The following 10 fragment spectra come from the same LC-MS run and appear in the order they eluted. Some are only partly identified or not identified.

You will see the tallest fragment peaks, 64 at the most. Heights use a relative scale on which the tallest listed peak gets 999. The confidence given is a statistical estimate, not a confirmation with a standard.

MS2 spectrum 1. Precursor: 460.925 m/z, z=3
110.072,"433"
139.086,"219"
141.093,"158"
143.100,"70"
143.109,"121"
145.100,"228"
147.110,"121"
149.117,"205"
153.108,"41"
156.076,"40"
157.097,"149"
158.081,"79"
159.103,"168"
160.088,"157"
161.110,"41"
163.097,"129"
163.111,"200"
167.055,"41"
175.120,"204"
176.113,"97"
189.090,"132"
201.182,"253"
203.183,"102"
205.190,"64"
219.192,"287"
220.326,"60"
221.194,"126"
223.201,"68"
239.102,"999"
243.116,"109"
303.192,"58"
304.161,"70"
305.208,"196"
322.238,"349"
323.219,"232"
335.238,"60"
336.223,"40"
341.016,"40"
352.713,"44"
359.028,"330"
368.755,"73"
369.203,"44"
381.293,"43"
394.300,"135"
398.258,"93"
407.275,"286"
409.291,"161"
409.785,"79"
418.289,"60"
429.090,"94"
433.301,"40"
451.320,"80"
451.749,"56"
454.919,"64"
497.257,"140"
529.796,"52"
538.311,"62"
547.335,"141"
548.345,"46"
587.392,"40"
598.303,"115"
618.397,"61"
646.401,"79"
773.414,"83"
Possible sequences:
  [iTRAQ8plex]-LEVHTHNAR (confidence 75%)
  another sequence or form (confidence 25%)
Peak assignments: y1 (175.12), y4 (497.26), y5 (598.30), b1 (418.29), b2 (547.34), b3 (646.40), a3 (618.40), p-H2O^3 (454.92), H immonium (110.07), tag ion (305.21)

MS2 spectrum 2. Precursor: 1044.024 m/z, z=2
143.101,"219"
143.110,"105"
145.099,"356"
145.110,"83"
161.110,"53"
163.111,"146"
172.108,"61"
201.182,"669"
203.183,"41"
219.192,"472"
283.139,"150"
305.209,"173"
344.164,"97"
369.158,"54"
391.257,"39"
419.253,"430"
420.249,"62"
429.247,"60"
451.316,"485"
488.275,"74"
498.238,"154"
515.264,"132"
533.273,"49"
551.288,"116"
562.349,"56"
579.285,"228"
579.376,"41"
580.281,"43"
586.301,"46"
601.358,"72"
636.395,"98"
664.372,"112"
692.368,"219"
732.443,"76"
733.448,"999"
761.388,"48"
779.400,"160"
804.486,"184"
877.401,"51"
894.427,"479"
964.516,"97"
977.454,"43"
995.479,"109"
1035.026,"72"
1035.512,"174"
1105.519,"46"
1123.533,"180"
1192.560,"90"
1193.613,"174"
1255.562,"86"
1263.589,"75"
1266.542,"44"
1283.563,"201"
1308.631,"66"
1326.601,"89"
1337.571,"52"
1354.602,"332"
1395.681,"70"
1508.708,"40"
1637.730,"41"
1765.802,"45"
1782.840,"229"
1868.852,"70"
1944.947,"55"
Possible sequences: none found

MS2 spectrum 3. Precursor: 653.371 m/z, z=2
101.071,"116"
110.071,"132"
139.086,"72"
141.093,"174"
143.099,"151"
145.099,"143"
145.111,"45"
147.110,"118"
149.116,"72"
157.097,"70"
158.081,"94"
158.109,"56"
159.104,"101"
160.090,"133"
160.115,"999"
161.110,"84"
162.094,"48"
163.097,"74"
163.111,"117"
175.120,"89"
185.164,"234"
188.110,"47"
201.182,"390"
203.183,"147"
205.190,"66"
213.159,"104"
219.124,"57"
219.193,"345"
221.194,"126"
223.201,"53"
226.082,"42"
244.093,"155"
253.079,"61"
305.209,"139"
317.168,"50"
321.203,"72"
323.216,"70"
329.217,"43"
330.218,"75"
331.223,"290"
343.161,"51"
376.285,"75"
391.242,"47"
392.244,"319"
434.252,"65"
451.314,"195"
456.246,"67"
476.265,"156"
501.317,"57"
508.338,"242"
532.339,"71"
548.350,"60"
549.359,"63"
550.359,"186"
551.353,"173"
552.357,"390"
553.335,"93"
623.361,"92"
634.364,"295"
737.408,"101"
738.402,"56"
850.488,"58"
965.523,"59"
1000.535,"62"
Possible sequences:
  LVQDLNDGK[iTRAQ8plex] (confidence 90%)
Intensity explained: 17%
Order not fixed by the main ion series: L1-V2
Peak assignments: y1 (451.31), y2 (508.34), y3 (623.36), y4 (737.41), y5 (850.49), y6 (965.52), b2 (213.16), b4 (456.25), a2 (185.16), Q immonium (101.07), tag ion (305.21)

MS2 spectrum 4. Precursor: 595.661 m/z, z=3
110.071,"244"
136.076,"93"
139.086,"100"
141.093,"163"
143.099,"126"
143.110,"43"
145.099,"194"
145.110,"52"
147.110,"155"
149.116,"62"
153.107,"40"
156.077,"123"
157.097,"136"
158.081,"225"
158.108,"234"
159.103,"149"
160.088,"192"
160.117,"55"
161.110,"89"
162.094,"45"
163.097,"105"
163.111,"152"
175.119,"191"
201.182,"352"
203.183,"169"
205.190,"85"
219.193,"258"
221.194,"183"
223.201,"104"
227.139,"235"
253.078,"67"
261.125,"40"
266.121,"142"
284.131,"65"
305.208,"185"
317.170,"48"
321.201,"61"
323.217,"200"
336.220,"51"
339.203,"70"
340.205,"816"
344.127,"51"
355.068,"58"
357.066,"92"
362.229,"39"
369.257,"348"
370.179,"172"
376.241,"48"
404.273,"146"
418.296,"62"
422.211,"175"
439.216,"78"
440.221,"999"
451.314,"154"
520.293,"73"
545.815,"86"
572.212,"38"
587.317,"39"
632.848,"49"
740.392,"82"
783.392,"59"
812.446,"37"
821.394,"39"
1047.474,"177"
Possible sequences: not identified

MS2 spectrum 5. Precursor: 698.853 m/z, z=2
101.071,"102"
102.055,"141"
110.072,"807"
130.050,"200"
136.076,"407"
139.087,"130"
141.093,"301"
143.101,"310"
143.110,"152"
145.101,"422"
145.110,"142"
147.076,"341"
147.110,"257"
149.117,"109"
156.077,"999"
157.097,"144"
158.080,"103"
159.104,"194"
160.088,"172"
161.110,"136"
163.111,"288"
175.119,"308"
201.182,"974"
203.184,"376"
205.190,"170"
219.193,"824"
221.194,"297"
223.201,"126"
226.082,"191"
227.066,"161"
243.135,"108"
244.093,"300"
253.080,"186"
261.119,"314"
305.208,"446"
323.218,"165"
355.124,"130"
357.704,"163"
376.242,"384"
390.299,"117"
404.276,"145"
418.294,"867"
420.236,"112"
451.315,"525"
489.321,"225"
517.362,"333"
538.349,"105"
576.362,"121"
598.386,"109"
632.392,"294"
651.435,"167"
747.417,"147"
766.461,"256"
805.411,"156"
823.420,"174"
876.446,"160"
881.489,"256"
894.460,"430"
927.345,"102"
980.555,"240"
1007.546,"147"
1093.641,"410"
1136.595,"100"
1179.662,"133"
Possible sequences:
  [iTRAQ8plex]-ALSC[Carbamidomethyl]SALENQ (confidence 99%)
Intensity explained: 20%
Organism: Penaeus vannamei
Order not fixed by the main ion series: L2-S3, C4-S5
Peak assignments: y1 (147.08), y2 (261.12), b1 (376.24), b3 (576.36), b5 (823.42), b6 (894.46), b7 (1007.55), b8 (1136.60), y1-NH3 (130.05), y2-NH3 (244.09), b5-H2O (805.41), b6-H2O (876.45), Q immonium (101.07), E immonium (102.06), tag ion (305.21)

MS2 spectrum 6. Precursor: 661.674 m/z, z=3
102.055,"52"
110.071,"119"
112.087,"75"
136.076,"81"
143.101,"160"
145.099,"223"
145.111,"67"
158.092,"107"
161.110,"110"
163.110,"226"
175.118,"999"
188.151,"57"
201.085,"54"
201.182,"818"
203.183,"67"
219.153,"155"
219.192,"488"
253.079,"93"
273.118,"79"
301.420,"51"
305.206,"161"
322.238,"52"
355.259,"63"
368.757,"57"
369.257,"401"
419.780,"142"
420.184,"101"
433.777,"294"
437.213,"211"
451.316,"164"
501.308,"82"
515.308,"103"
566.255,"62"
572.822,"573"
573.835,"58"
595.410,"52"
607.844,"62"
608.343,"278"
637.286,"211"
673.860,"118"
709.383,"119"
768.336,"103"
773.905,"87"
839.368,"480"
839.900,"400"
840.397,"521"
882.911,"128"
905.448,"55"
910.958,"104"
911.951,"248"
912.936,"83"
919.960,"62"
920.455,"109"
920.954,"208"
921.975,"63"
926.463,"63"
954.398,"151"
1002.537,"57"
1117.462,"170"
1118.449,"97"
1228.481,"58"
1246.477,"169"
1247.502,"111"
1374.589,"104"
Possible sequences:
  [iTRAQ8plex]-K[iTRAQ8plex]EYDAMAEFDR (confidence 99%)
Intensity explained: 45%
Organism: Penaeus vannamei
Order not fixed by the main ion series: F9-D10
Peak assignments: y1 (175.12), y3 (437.21), y4 (566.26), y5 (637.29), y6 (768.34), y7 (839.37), y7^2 (420.18), y8 (954.40), y9 (1117.46), b1^2 (369.26), b2^2 (433.78), b3^2 (515.31), b4^2 (572.82), b5^2 (608.34), b6^2 (673.86), b7^2 (709.38), b8^2 (773.91), y1-NH3 (158.09), y2-NH3 (273.12), y10-H2O (1228.48), internal AE (201.09), E immonium (102.06), R-NH3 immonium (112.09), Y immonium (136.08)

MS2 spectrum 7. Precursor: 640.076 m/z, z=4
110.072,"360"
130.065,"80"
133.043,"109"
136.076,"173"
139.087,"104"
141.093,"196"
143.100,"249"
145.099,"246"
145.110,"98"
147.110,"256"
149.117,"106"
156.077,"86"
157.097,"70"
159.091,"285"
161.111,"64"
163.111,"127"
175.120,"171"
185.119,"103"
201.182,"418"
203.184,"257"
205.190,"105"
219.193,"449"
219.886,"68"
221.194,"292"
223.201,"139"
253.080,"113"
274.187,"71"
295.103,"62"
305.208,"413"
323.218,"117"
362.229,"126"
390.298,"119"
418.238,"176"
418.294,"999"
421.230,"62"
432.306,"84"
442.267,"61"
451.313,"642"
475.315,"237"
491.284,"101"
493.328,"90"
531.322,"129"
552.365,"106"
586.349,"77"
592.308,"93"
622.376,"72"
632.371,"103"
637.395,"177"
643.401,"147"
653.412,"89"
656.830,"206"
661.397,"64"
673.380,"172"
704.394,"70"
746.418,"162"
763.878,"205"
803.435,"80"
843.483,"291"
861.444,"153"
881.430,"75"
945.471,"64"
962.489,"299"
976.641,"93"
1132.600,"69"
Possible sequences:
  [iTRAQ8plex]-HYVHLGGDEVDFSC[Carbamidomethyl]WK[iTRAQ8plex] (confidence 99%)
Intensity explained: 26%
Organism: Penaeus vannamei
Order not fixed by the main ion series: Y2-V3, L5-D8, V10-D11, F12-C14
Peak assignments: y1 (451.31), y2 (637.40), b1 (442.27), b3 (704.39), b4^2 (421.23), b8^2 (592.31), b9^2 (656.83), b11^2 (763.88), H immonium (110.07), C(cam) immonium (133.04), Y immonium (136.08), W immonium (159.09), tag ion (305.21)

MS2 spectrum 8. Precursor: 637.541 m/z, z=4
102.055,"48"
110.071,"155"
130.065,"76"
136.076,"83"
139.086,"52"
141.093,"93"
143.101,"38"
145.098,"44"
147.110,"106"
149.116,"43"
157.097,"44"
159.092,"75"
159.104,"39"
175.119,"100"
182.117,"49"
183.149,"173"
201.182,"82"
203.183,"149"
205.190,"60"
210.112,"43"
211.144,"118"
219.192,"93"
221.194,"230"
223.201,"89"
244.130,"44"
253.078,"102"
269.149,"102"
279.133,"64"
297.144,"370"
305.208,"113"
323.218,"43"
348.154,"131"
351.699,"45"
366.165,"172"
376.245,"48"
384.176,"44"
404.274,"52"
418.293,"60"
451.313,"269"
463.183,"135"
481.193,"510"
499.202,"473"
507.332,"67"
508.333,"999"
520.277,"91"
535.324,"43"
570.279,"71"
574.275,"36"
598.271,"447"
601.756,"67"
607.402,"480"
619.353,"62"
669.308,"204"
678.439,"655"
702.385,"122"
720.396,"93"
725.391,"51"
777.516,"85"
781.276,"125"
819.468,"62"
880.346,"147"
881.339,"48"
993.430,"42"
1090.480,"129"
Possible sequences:
  [iTRAQ8plex]-HSGDEPC[Carbamidomethyl]DFC[Carbamidomethyl]EAIVQHWR (confidence 15%)
  [iTRAQ8plex]-DNSSGEGNDSEGELDGGDGK[iTRAQ8plex] (confidence 15%)
  another sequence or form (confidence 70%)
More than one peptide fits the precursor and some of the fragments.
Peak assignments (first sequence): y1 (175.12), y5 (725.39), b8^2 (601.76), E immonium (102.06), H immonium (110.07), W immonium (159.09)

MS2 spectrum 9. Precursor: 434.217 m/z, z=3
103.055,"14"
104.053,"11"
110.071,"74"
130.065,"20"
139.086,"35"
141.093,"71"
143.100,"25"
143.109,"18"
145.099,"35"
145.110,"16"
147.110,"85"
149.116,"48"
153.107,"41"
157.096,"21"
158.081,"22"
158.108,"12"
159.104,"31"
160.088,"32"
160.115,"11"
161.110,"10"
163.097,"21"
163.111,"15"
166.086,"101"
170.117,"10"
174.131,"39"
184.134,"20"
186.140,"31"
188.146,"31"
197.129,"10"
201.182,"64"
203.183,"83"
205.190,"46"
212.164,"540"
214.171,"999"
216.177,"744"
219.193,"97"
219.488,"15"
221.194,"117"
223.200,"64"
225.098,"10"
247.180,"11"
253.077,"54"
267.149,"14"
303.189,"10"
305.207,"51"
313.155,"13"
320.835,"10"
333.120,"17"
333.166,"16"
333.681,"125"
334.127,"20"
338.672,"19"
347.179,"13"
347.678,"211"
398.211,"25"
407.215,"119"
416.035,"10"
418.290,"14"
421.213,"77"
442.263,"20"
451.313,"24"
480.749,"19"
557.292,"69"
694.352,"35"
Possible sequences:
  [iTRAQ8plex]-HDHFFFF (confidence 75%)
  another sequence or form (confidence 25%)
Peak assignments: y1 (166.09), y2 (313.16), b1 (442.26), b2 (557.29), b3 (694.35), b3^2 (347.68), b4^2 (421.21), b3-H2O^2 (338.67), H immonium (110.07)

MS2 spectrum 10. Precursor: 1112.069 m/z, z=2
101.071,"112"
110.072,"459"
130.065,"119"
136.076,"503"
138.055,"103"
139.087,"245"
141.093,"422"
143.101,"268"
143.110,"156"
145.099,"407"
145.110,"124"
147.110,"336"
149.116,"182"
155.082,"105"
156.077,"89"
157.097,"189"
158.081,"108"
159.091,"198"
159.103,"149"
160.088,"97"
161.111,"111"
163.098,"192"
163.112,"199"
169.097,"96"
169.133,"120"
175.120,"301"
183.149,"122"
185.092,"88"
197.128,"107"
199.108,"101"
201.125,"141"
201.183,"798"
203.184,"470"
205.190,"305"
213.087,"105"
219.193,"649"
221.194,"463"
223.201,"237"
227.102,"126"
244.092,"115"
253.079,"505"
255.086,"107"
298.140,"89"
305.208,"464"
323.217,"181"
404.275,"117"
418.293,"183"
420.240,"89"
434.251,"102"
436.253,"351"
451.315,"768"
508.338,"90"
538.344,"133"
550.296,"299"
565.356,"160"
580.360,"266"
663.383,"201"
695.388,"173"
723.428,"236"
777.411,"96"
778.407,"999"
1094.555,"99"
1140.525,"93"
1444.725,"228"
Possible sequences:
  [iTRAQ8plex]-MNLDPFNLYDDEK[iTRAQ8plex] with an M+1 precursor (confidence 99%)
Intensity explained: 25%
Organism: Penaeus vannamei
Order not fixed by the main ion series: P5-D10
Peak assignments: y1 (451.32), y2 (580.36), y3 (695.39), y9 (1444.73), b1 (436.25), b2 (550.30), b3 (663.38), b4 (778.41), Y immonium (136.08)

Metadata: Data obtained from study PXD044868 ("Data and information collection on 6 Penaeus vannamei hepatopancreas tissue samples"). The sample analysed here came from Penaeus vannamei. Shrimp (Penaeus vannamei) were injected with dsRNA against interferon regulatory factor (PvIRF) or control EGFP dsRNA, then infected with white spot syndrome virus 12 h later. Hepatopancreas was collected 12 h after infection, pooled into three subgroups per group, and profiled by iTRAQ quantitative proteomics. The sample: material: hepatopancreas; treatment: white spot syndrome virus infection; time: 12 h post infection. Proteolysis: trypsin. Instrument of acquisition: Q Exactive HF.